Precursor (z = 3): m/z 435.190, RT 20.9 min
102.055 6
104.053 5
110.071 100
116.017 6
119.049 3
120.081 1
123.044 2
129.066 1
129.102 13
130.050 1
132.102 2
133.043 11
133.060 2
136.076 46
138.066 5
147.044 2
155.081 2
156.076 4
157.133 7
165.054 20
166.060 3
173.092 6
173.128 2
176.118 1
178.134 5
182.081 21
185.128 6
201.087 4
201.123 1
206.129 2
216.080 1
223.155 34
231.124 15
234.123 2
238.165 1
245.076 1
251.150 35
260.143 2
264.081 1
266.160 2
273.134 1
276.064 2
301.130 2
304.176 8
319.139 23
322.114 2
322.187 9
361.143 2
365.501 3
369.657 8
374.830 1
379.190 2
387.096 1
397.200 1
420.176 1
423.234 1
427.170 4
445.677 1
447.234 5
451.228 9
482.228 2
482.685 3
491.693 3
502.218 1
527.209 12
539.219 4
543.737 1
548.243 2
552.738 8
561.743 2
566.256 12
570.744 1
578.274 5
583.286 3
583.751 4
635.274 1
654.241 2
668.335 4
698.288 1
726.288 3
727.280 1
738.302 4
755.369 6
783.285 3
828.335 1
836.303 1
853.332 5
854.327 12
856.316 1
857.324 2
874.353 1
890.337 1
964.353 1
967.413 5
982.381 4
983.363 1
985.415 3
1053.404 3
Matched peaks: 182.08: y1 +Y | 319.14: y2 +H | 447.23: y3 +K | 578.27: y4 +M | 738.30: y5 +C[Carbamidomethyl] | 369.66: y5²⁺ | 853.33: y6 +D | 427.17: y6²⁺ | 982.38: y7 +E | 491.69: y7²⁺ | 1053.40: y8 +A | 527.21: y8²⁺ | 583.75: y9²⁺ +L | 251.15: b2 +HL | 322.19: b3 +A | 451.23: b4 +E | 566.26: b5 +D | 726.29: b6 +C[Carbamidomethyl] | 857.32: b7 +M | 985.42: b8 +K | 561.74: b9²⁺ +H | 301.13: y2-H2O | 361.14: y5-NH3²⁺ | 836.30: y6-NH3 | 482.69: y7-H2O²⁺ | 304.18: b3-H2O | 548.24: b5-H2O | 967.41: b8-H2O | 552.74: b9-H2O²⁺ | 223.16: a2 | 423.23: a4 | 698.29: a6 | 157.13: int. LA-CO | 173.09: int. AE-CO | 185.13: int. LA | 201.09: int. AE | 238.17: int. KH-CO | 245.08: int. ED | 260.14: int. MK | 266.16: int. KH | 276.06: int. DC[Carbamidomethyl] | 397.20: int. MKH | 102.06: immonium E | 104.05: immonium M | 110.07: immonium H | 133.04: immonium C(cam) | 136.08: immonium Y
Assignment: HLAEDC[Carbamidomethyl]MKHY - 0.99
Mods: carbamidomethylation on C6
Elemental formula: C55H82N16O17S2
Cleavages seen: 9 of 9
Protein: Syntaxin-binding protein 1 (STXBP1, P61764)
Observed mass: 1302.548 Da

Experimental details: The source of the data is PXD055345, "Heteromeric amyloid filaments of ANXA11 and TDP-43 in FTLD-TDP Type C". The origin of the sample is Homo sapiens. Sample details: material: prefrontal cortex, sarkosyl-insoluble filament extract; clinical group: FTLD-TDP type C; extract: sarkosyl-insoluble, chymotrypsin digest; fraction: 1. Protein digestion was performed with chymotrypsin. Note that the data were acquired on Q Exactive Plus with HCD fragmentation.